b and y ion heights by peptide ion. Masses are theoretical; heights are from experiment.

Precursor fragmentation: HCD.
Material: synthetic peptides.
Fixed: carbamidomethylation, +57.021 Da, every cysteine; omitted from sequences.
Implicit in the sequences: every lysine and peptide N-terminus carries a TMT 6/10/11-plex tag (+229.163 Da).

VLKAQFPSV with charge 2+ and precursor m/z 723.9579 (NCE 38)
205.118 8 y2
302.171 35 y3
329.239 21 b1
435.812 18 b4^2+
442.323 9 b2
449.239 7 y4
499.842 100 b5^2+
573.376 53 b6^2+
621.902 3 b7^2+
665.418 7 b8^2+
799.581 5 b3
870.618 4 b4
998.676 9 b5
1005.593 2 y7
1145.745 4 b6

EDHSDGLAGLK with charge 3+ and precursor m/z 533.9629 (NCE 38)
306.153 23 b3^2+
349.669 11 b4^2+
359.213 2 b1
376.276 30 y1
407.182 37 b5^2+
435.693 100 b6^2+
474.240 22 b2
489.360 11 y2
492.235 9 b7^2+
527.754 4 b8^2+
546.381 48 y3
556.265 2 b9^2+
611.299 10 b3
617.418 46 y4
730.502 3 y5
787.524 6 y6
813.358 4 b5
870.379 9 b6
902.551 3 y7

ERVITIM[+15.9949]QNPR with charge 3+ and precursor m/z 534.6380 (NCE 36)
175.119 100 y1
258.161 94 b2^2+
272.172 75 y2
307.695 19 b3^2+
359.213 19 b1
364.237 22 b4^2+
386.215 31 y3
414.761 56 b5^2+
471.303 66 b6^2+
514.273 69 y4
544.820 38 b7^2+
608.850 25 b8^2+
661.309 41 y5
665.871 41 b9^2+
714.398 9 b10^2+
774.393 16 y6
828.514 12 b5
875.440 16 y7
941.598 12 b6

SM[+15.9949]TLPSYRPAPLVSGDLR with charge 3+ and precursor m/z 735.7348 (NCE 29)
175.119 8 y1
288.203 100 y2
317.202 3 b1
428.748 1 y8^2+
547.283 1 y5
565.285 3 b3
591.313 6 b8^2+
646.352 1 y6
678.369 7 b4
764.418 3 y14^2+
780.426 3 b12^2+
820.960 8 y15^2+
829.961 3 b13^2+
856.489 7 y8
871.483 3 y16^2+
959.501 44 b16^2+
1016.043 1 b17^2+
1024.579 19 y10

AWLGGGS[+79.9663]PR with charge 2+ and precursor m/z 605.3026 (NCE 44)
175.119 80 y1
272.172 100 y2
301.207 71 b1
487.287 47 b2
600.371 19 b3
657.392 20 b4
714.414 17 b5
771.435 7 b6

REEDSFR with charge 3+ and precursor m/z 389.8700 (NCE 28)
175.119 45 y1
193.639 12 b1^2+
205.113 3 y3^2+
258.161 10 b2^2+
322.187 22 y2
322.682 20 b3^2+
380.195 100 b4^2+
409.219 79 y3
423.711 43 b5^2+
497.246 21 b6^2+
524.246 37 y4
653.289 12 y5
759.383 2 b4
782.332 9 y6
846.415 5 b5

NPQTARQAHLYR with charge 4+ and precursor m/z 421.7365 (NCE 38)
175.119 36 y1
294.666 9 y4^2+
330.185 1 y5^2+
338.182 38 y2
344.213 100 b1
441.266 5 b2
447.578 5 y11^3+
449.259 17 b6^2+
451.266 53 y3
472.265 2 y7^2+
507.783 14 y8^2+
513.288 22 b7^2+
548.807 22 b8^2+
558.307 41 y9^2+
569.324 4 b3
588.325 12 y4
617.336 8 b9^2+
622.336 11 y10^2+
659.362 7 y5
670.372 2 b4
670.863 7 y11^2+
741.409 1 b5
787.421 5 y6

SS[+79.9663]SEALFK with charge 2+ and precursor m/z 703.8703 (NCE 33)
317.202 39 b1
376.276 100 y1
484.201 16 b2
523.344 65 y2
636.428 36 y3
700.275 17 b4
707.465 46 y4
771.312 15 b5
836.508 11 y5
884.396 12 b6
923.540 43 y6
1031.465 5 b7

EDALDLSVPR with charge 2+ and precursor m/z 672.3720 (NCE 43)
175.119 40 y1
272.172 70 y2
359.213 26 b1
371.240 10 y3
458.272 11 y4
474.240 69 b2
545.277 44 b3
571.356 100 y5
658.361 24 b4
686.383 7 y6
773.388 96 b5
799.467 3 y7
870.504 23 y8
886.472 17 b6
973.504 17 b7
985.531 8 y9

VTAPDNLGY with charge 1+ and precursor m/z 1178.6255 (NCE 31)
329.239 49 b1
430.286 69 b2
501.323 100 b3
678.309 26 y6
713.403 69 b5
749.346 4 y7
827.446 52 b6
850.394 5 y8
940.530 36 b7
997.552 22 b8

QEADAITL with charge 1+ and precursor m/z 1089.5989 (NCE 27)
358.229 14 b1
487.271 20 b2
558.308 16 b3
673.335 69 b4
744.373 62 b5
857.457 100 b6
958.504 33 b7

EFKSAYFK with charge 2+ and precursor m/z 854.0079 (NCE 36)
359.213 70 b1
376.276 100 y1
475.789 4 b4^2+
506.281 29 b2
511.308 13 b5^2+
523.344 72 y2
592.839 18 b6^2+
601.371 21 y6^2+
666.374 11 b7^2+
674.905 90 y7^2+
686.407 55 y3
757.445 42 y4
844.477 84 y5
863.539 75 b3
950.571 48 b4
1021.608 62 b5
1184.672 63 b6
1201.734 22 y6
1331.740 37 b7
1348.803 32 y7

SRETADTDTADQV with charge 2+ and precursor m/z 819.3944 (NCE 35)
246.145 4 y2
361.172 2 y3
445.232 43 b6^2+
473.303 2 b2
495.756 3 b7^2+
553.270 58 b8^2+
602.346 2 b3
603.794 17 b9^2+
639.312 11 b10^2+
696.826 100 b11^2+
760.855 20 b12^2+
774.431 2 b5
889.458 13 b6
990.505 1 b7
1105.532 10 b8
1206.580 2 b9
1277.617 3 b10
1392.644 9 b11